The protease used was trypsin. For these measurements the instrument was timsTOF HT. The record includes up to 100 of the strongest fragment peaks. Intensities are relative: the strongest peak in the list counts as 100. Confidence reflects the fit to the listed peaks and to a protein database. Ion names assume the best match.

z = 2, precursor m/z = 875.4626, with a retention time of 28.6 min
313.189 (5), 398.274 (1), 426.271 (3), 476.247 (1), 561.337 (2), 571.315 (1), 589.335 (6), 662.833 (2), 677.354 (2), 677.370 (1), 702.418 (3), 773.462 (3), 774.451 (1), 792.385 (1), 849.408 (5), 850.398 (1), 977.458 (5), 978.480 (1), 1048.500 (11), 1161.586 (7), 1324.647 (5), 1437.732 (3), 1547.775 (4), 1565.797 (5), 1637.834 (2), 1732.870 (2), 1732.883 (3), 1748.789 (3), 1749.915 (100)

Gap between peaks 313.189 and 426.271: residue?
A residue mass of 113.084, that of leucine or isoleucine (L/I), matches the observed gap of 113.082.

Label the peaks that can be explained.
677.35 y6 | 792.39 y7 +D | 849.41 y8 +G | 977.46 y9 +Q | 1048.50 y10 +A | 1161.59 y11 +I | 1324.65 y12 +Y | 662.83 y12^2 | 1437.73 y13 +I | 1565.80 y14 +Q | 313.19 b3 +LAQ | 426.27 b4 +I | 589.34 b5 +Y | 702.42 b6 +I | 773.46 b7 +A | 1547.78 y14-H2O | 398.27 a4 | 561.34 a5 | 1749.92 precursor | 476.25 internal AQIY

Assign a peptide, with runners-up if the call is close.
LAQIYIAQGDSSEARK
Estimated confidence: 0.99
Next best: n/a

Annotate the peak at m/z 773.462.
m/z 773.462 is identified as b7, representing the first 7 residues (LAQIYIA), charge 1+.

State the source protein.
Outer membrane protein assembly factor BamD (bamD, A0A3M7L8W8), residues 796 to 811.

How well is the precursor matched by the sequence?
The expected m/z is 875.4601, making the error +2.8 ppm.

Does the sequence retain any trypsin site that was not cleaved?
1, after R15.